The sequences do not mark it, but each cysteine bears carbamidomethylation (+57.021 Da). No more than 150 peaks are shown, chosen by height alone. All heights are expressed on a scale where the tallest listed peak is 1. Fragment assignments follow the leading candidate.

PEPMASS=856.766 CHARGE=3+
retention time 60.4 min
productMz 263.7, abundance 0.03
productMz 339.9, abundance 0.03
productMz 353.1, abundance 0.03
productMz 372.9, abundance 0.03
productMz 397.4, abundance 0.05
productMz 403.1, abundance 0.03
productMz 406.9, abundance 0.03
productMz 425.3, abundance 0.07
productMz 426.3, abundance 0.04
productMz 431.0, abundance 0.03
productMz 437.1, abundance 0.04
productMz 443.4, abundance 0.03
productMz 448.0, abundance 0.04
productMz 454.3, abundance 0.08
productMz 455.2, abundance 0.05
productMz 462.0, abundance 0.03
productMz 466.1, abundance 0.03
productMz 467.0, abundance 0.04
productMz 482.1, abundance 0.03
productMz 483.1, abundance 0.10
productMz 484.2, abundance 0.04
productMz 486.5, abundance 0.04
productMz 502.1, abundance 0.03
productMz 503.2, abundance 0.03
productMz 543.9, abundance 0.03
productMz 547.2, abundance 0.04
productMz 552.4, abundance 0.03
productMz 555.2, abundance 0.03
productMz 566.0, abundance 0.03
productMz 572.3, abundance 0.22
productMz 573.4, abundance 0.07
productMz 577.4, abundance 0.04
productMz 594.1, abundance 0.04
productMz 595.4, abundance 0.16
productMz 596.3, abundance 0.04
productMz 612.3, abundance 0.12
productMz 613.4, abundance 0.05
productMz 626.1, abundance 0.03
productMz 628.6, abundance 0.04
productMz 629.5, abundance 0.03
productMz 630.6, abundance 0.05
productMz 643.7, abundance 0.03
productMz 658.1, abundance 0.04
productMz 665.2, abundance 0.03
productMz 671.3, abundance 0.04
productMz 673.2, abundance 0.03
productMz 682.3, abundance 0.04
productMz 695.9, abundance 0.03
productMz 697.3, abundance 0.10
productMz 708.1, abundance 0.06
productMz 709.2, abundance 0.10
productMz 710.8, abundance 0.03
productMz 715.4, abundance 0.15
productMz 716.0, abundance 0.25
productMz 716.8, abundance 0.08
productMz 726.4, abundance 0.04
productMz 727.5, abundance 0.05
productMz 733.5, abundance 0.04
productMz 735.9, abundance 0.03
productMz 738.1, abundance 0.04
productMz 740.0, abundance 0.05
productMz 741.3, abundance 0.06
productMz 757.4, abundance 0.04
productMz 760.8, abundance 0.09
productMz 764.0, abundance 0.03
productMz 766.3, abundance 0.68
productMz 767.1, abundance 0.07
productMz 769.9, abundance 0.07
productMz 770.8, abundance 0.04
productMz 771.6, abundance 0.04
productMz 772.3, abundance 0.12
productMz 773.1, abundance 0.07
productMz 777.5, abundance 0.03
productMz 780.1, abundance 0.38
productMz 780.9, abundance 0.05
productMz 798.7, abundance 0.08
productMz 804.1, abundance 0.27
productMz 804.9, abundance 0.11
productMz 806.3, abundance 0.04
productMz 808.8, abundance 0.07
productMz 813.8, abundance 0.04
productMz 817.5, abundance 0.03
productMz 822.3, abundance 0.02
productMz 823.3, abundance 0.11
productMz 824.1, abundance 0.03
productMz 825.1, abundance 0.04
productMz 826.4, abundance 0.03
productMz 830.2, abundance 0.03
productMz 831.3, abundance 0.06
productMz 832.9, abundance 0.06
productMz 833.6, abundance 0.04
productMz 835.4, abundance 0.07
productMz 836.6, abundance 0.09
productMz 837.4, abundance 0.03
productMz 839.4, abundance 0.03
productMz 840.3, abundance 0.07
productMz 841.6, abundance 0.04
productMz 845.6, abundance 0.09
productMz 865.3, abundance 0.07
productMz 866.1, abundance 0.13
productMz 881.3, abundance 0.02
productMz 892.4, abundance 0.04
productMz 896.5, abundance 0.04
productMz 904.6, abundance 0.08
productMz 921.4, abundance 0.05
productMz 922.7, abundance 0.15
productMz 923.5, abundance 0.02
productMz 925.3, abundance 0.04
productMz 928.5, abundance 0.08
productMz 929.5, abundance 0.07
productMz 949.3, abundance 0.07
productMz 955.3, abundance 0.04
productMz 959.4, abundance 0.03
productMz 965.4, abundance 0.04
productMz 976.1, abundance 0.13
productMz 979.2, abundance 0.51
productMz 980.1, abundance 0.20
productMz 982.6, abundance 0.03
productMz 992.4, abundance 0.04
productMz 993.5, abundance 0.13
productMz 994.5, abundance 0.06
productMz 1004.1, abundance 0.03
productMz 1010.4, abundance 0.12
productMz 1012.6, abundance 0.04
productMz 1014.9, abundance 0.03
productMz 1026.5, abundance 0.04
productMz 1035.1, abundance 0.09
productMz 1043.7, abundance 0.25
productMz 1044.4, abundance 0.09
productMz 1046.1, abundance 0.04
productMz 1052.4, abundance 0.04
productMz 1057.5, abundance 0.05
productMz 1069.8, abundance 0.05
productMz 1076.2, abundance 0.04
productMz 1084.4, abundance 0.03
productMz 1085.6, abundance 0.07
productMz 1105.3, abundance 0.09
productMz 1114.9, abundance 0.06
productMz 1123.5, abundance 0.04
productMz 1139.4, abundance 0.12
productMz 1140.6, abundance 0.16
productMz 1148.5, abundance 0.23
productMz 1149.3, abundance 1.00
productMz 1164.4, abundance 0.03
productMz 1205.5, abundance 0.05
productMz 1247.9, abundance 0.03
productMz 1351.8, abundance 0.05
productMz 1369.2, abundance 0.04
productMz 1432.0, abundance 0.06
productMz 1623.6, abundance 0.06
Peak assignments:
| m/z | ion |
|---|---|
| 572.3 | y4 |
| 671.3 | y5 +V |
| 772.3 | y6 +T |
| 928.5 | y8 +GV |
| 1057.5 | y9 +E |
| 715.4 | y13 2+ |
| 780.1 | y14 2+ +E |
| 836.6 | y15 2+ +I |
| 979.2 | y18 2+ +NNG |
| 1043.7 | y19 2+ +E |
| 1148.5 | y21 2+ +PL |
| 766.3 | y21 3+ |
| 804.1 | y22 3+ +N |
| 483.1 | b5 |
| 612.3 | b6 +E |
| 840.3 | b8 +NN |
| 1010.4 | b10 +GI |
| 1139.4 | b11 +E |
| 555.2 | y4-NH3 |
| 466.1 | b5-NH3 |
| 709.2 | b7-NH3 |
| 823.3 | b8-NH3 |
| 992.4 | b10-H2O |
| 993.5 | b10-NH3 |
| 484.2 | b5 M+1 |
| 573.4 | y4 M+1 |
| 613.4 | b6 M+1 |
| 773.1 | y6 M+1 |
| 824.1 | b8-NH3 M+1 |
| 994.5 | b10-NH3 M+1 |
Top candidate: SANPLENNGIEPGAFEGVTVFHIR - secure, 99%
Modified residues: none
Chemical formula: C114H174N32O36
Intensity explained: 37%
Taxon: Mus musculus

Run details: Sample origin: Mus musculus. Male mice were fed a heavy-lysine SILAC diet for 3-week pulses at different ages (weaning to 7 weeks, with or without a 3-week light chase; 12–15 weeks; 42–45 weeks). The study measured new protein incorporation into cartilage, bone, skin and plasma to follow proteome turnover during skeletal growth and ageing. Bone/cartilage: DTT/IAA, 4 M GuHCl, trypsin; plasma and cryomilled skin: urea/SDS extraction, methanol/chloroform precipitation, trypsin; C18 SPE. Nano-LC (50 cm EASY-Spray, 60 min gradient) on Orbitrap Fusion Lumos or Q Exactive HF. Enzymatic digestion was performed using trypsin. MS2 fragmentation method: CID. The fragment scans are low resolution (about ±0.5 m/z).